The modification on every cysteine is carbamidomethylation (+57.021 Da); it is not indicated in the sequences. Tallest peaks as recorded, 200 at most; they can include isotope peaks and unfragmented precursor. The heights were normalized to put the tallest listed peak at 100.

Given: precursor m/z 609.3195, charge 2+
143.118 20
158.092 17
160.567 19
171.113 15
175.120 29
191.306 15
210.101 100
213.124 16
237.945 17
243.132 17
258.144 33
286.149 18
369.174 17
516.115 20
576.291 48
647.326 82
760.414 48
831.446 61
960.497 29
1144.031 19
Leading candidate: SGLEALAAAMGAR
Posterior probability: 99%
Other possibilities: none in contention
Modifications: none
Chemical formula: C50H88N16O17S
Explained intensity: 68%
Cleavages seen: 6 of 12
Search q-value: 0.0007
Residues the ladder does not order: S1-L3, A8-A12
Interpreted peaks:
mz,ion
175.120,y1
576.291,y6
647.326,y7
760.414,y8
831.446,y9
960.497,y10
258.144,b3
158.092,y1-NH3
286.149,y3-NH3
369.174,b4-H2O
143.118,int. GL-CO
171.113,int. GL
243.132,int. LE

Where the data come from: The sample is from Cupriavidus necator H16. Conditions of this sample: strain: Re2058/pCB113 (derived from H16); material: promoter pull-down eluate from crude protein extract; medium: mineral salts medium with canola oil and urea; treatment: promoter DNA pull-down. Digestion: trypsin. Recorded on Q Exactive HF. Multiply charged fragments may be listed at their singly charged m/z, since the data were charge-deconvoluted.